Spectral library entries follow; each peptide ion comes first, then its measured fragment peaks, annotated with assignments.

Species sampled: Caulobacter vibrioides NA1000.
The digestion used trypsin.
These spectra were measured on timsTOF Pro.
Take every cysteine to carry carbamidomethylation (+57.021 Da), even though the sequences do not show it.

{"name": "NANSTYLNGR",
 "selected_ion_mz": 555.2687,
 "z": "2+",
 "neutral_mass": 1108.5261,
 "mz_array": [223.07, 245.10, 251.15, 266.11, 282.11, 283.10, 285.12, 288.13, 304.09, 346.19, 382.21, 382.62, 384.22, 387.17, 401.10, 403.16, 419.72, 423.22, 426.24, 427.17, 438.21, 440.75, 448.18, 452.22, 453.72, 459.27, 460.29, 469.66, 472.21, 480.73, 498.23, 501.71, 503.24, 504.77, 512.32, 515.22, 524.75, 529.20, 529.24, 530.73, 531.33, 534.61, 537.28, 537.78, 538.24, 545.78, 547.22, 549.24, 552.20, 561.28, 569.24, 569.28, 584.80, 594.23, 604.22, 617.80, 620.82, 622.34, 624.33, 641.35, 652.32, 667.30, 668.34, 671.32, 671.36, 676.82, 696.20, 699.30, 709.87, 710.36, 723.38, 723.40, 724.34, 726.26, 739.38, 740.39, 741.38, 752.36, 754.42, 780.38, 792.40, 810.41, 840.42, 855.38, 888.42, 895.37, 907.42, 907.45, 908.52, 909.48, 924.45, 924.48, 924.54, 925.46, 988.45, 996.48, 1005.44, 1005.46, 1091.55, 1105.55],
 "intensity_array": [10, 13, 17, 16, 18, 12, 10, 9, 9, 15, 14, 14, 12, 9, 10, 9, 15, 12, 14, 10, 14, 15, 11, 9, 16, 20, 9, 21, 23, 13, 11, 12, 16, 11, 10, 8, 11, 11, 16, 12, 9, 19, 10, 18, 12, 47, 20, 11, 11, 18, 11, 31, 13, 10, 11, 11, 9, 61, 16, 9, 10, 17, 24, 9, 9, 15, 10, 9, 9, 11, 55, 20, 9, 10, 12, 13, 23, 14, 9, 10, 9, 100, 25, 10, 9, 9, 24, 16, 9, 21, 19, 12, 10, 31, 17, 9, 9, 26, 86, 9],
 "ion": ["", "", "", "", "", "b3-NH3", "", "", "", "y3", "", "", "", "b4", "", "", "", "", "", "", "", "", "", "", "y8-H2O++", "y4", "", "", "", "", "", "", "", "", "", "", "", "", "", "", "", "", "", "", "", "", "", "", "", "", "", "", "", "", "", "", "", "y5", "", "", "", "", "", "", "", "", "", "", "", "", "y6", "", "", "", "", "", "", "", "", "", "y7-H2O", "y7", "", "", "", "", "y8-NH3", "", "", "", "y8", "", "", "", "", "", "", "", "", ""]}
Match probability: 99%

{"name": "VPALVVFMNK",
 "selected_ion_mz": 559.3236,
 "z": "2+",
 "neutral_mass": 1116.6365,
 "mz_array": [250.15, 256.20, 262.15, 268.16, 279.12, 282.18, 301.19, 307.09, 313.23, 318.14, 347.22, 355.26, 358.08, 366.21, 368.68, 375.17, 377.18, 381.25, 386.11, 387.27, 392.19, 393.94, 413.25, 426.24, 427.20, 429.73, 450.24, 452.33, 459.93, 466.18, 469.72, 472.17, 480.32, 498.29, 501.28, 507.25, 508.23, 522.23, 528.77, 529.24, 529.32, 531.34, 534.32, 539.26, 546.27, 555.26, 564.35, 577.28, 579.42, 580.44, 582.32, 591.34, 603.35, 610.28, 620.04, 621.30, 627.36, 627.83, 635.37, 638.33, 646.34, 649.38, 656.31, 660.36, 661.37, 663.31, 705.35, 726.45, 730.40, 737.40, 739.41, 744.38, 758.43, 762.38, 786.39, 792.41, 792.45, 798.42, 808.37, 820.41, 834.42, 850.48, 851.42, 851.45, 872.46, 873.45, 874.45, 877.44, 886.43, 890.45, 892.42, 915.33, 921.52, 924.52, 925.45, 1008.53, 1018.57, 1018.64, 1035.39, 1117.64],
 "intensity_array": [2, 2, 1, 3, 1, 7, 1, 2, 1, 1, 1, 3, 1, 1, 2, 2, 1, 15, 1, 2, 3, 1, 2, 3, 2, 2, 2, 3, 1, 2, 2, 1, 6, 1, 2, 1, 2, 1, 2, 2, 1, 1, 1, 24, 2, 1, 1, 2, 1, 2, 2, 1, 1, 1, 1, 3, 2, 2, 2, 24, 1, 1, 2, 2, 2, 2, 1, 3, 2, 30, 10, 1, 5, 1, 1, 1, 2, 5, 2, 1, 2, 12, 1, 3, 2, 2, 2, 1, 1, 2, 1, 2, 17, 2, 1, 1, 100, 1, 1, 45],
 "ion": ["b3-H2O", "", "", "b3", "internal FM", "", "", "", "", "", "", "", "", "", "", "y3-NH3", "", "b4", "", "", "y3", "", "", "", "", "", "", "", "", "", "", "", "b5", "", "y9-NH3++", "", "", "y4-NH3", "", "", "", "", "", "y4", "", "", "", "", "", "", "", "", "", "", "", "y5-NH3", "", "", "", "y5", "", "", "", "", "", "", "", "b7", "", "y6", "", "", "", "", "", "", "", "", "", "", "", "y7", "", "", "", "", "", "", "", "", "", "", "y8", "", "", "", "y9", "", "", "parent"]}
Match probability: 99%

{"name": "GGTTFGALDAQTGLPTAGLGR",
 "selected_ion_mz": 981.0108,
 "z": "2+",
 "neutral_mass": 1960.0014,
 "mz_array": [399.19, 402.22, 402.24, 428.19, 472.25, 473.28, 521.23, 557.25, 565.29, 568.29, 596.33, 621.31, 639.33, 656.66, 657.30, 670.36, 671.38, 671.41, 677.36, 677.44, 678.42, 687.34, 690.35, 691.35, 694.50, 705.36, 705.40, 707.36, 764.43, 770.48, 790.40, 800.74, 816.40, 821.40, 822.93, 823.45, 827.43, 841.49, 846.42, 860.92, 871.47, 904.95, 906.39, 927.38, 942.51, 942.54, 944.56, 952.51, 952.55, 955.00, 962.50, 964.01, 971.47, 972.00, 974.65, 975.04, 975.63, 984.03, 984.09, 984.99, 1016.51, 1019.47, 1020.49, 1049.55, 1052.60, 1058.49, 1071.61, 1102.52, 1104.58, 1120.53, 1121.32, 1121.56, 1141.63, 1160.54, 1256.65, 1257.67, 1272.63, 1273.59, 1274.65, 1290.47, 1290.63, 1292.69, 1369.74, 1440.77, 1441.79, 1497.81, 1745.90, 1963.02],
 "intensity_array": [10, 12, 12, 3, 14, 16, 17, 15, 11, 8, 17, 7, 11, 10, 10, 8, 100, 7, 19, 17, 12, 11, 6, 13, 13, 11, 12, 20, 10, 13, 10, 6, 12, 10, 17, 15, 13, 34, 10, 16, 13, 9, 6, 5, 8, 8, 5, 12, 4, 8, 12, 14, 12, 20, 8, 9, 4, 19, 13, 5, 6, 12, 8, 8, 12, 9, 11, 17, 5, 7, 3, 11, 15, 11, 11, 11, 4, 3, 4, 3, 28, 7, 4, 4, 6, 8, 47, 81],
 "ion": ["", "", "y4", "", "", "y5", "b6", "", "", "", "", "", "", "", "", "", "y7", "", "a8", "", "", "b8-H2O", "", "", "", "b8", "", "", "", "", "", "", "", "", "y17++", "", "", "y9", "", "", "", "", "", "", "", "y10", "", "y20++", "", "", "", "", "", "parent-H2O++", "", "", "", "", "", "", "", "b11", "", "", "y11-H2O", "", "", "b12-H2O", "", "b12", "", "", "y12", "b13-NH3", "y13", "", "b14-H2O", "b14-NH3", "", "", "b14", "", "y14", "y15", "", "y16", "y18", ""]}
Match probability: 99%

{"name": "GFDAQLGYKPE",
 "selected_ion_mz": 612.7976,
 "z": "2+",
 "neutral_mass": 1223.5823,
 "mz_array": [205.10, 245.11, 246.11, 263.10, 292.16, 313.18, 315.13, 320.12, 334.14, 334.17, 335.17, 349.18, 355.13, 355.19, 363.16, 372.15, 373.21, 388.19, 390.18, 391.16, 408.19, 417.17, 428.21, 431.15, 433.20, 445.20, 446.24, 448.18, 456.18, 457.24, 459.22, 462.20, 462.23, 462.27, 468.21, 474.20, 476.25, 484.18, 485.23, 491.22, 501.21, 502.19, 504.25, 516.25, 519.22, 521.27, 526.23, 530.26, 533.27, 536.27, 543.25, 544.24, 545.27, 559.23, 559.28, 569.26, 572.32, 575.28, 587.28, 587.29, 590.33, 593.29, 593.32, 603.28, 603.79, 604.31, 615.27, 632.30, 637.26, 643.30, 648.30, 653.29, 661.36, 671.32, 672.30, 687.37, 689.33, 705.33, 706.38, 706.41, 750.35, 776.40, 806.37, 816.41, 816.42, 824.40, 833.42, 834.38, 834.43, 835.37, 852.39, 870.43, 887.44, 905.47, 980.49, 1002.47, 1003.47, 1020.50, 1077.54, 1224.59],
 "intensity_array": [2, 18, 2, 4, 6, 1, 6, 39, 2, 3, 1, 9, 2, 2, 7, 4, 32, 1, 2, 20, 4, 2, 4, 4, 4, 2, 2, 1, 2, 2, 2, 2, 3, 10, 2, 3, 2, 2, 5, 2, 4, 7, 3, 2, 17, 3, 2, 2, 3, 11, 2, 6, 2, 2, 2, 1, 2, 3, 5, 2, 6, 100, 2, 2, 5, 9, 6, 23, 2, 1, 5, 1, 2, 3, 3, 3, 8, 4, 77, 1, 2, 1, 2, 15, 5, 4, 3, 3, 28, 6, 13, 4, 2, 17, 4, 5, 6, 24, 2, 4],
 "ion": ["b2", "y2", "", "internal FD", "internal YK", "internal AQL", "internal DAQ", "b3", "internal FDA", "internal LGY", "", "internal GYK", "", "y3-H2O", "a4", "", "y3", "", "", "b4", "", "", "internal DAQL", "", "", "", "internal GYKP", "", "", "", "", "internal FDAQ", "internal QLGY", "internal LGYK", "", "", "", "", "", "a5", "b5-H2O", "b5-NH3", "", "", "b5", "", "", "", "", "y4", "", "", "", "", "", "", "", "y5-H2O", "", "", "", "y5", "", "", "parent-H2O++", "a6", "b6-NH3", "b6", "", "", "", "", "", "b7-H2O", "b7-NH3", "", "b7", "", "y6", "", "", "", "", "", "y7-H2O", "a8", "", "b8-H2O", "y7", "b8-NH3", "b8", "", "", "y8", "b9", "", "y9-NH3", "y9", "b10", "parent"]}
Match probability: 99%

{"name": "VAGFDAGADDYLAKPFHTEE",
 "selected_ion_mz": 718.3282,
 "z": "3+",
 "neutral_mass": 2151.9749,
 "mz_array": [228.13, 262.07, 273.17, 301.10, 320.12, 347.20, 347.21, 349.21, 358.18, 370.21, 375.20, 379.15, 389.14, 391.16, 394.12, 414.19, 418.74, 444.19, 445.21, 471.18, 479.74, 490.21, 490.23, 497.26, 501.57, 505.77, 515.21, 519.22, 522.18, 535.27, 554.29, 554.32, 555.58, 559.29, 559.31, 561.81, 562.83, 586.13, 594.26, 600.30, 609.79, 612.27, 616.27, 616.34, 618.31, 622.68, 634.25, 635.26, 642.96, 661.17, 662.30, 679.98, 682.36, 689.30, 689.97, 691.24, 701.76, 707.31, 708.24, 712.34, 715.41, 733.41, 750.85, 759.33, 767.86, 768.35, 777.33, 796.86, 816.87, 880.89, 881.40, 881.45, 887.43, 912.34, 914.51, 915.50, 932.39, 944.93, 954.44, 958.47, 964.94, 982.93, 992.55, 993.93, 1025.41, 1028.05, 1071.56, 1576.72, 1593.73, 1663.76, 1778.78, 1835.81, 1925.86, 1965.86, 1982.88, 1986.90, 2053.92, 2062.91, 2134.96, 2152.97],
 "intensity_array": [6, 2, 2, 2, 4, 3, 4, 2, 2, 2, 4, 4, 2, 2, 4, 2, 2, 2, 2, 2, 2, 3, 5, 4, 2, 4, 3, 2, 2, 2, 3, 4, 3, 2, 2, 2, 7, 2, 3, 2, 3, 2, 2, 3, 3, 2, 2, 3, 5, 2, 3, 3, 2, 2, 3, 3, 2, 3, 3, 2, 2, 2, 2, 29, 2, 3, 3, 12, 3, 2, 4, 2, 14, 2, 2, 3, 2, 2, 2, 9, 14, 12, 2, 3, 2, 2, 4, 9, 23, 20, 58, 7, 10, 9, 100, 14, 61, 8, 6, 59],
 "ion": ["b3", "", "", "", "", "", "a4", "", "", "", "b4", "", "", "internal AGFD", "internal DDY", "", "", "", "", "", "y8++", "", "b5", "", "", "", "y4", "", "", "", "", "", "", "", "", "", "", "", "", "", "", "", "", "", "", "", "", "", "", "", "", "", "", "", "", "", "", "", "", "", "", "", "", "y6", "", "y13++", "", "y14++", "", "y16-H2O++", "y16-H2O++ isotope", "", "y7", "", "", "", "", "", "", "y8", "", "y18-H2O++", "", "", "", "", "", "", "", "y15", "y16", "", "y17", "y18-NH3", "y18", "", "y19", "", "", "parent"]}
Match probability: 98%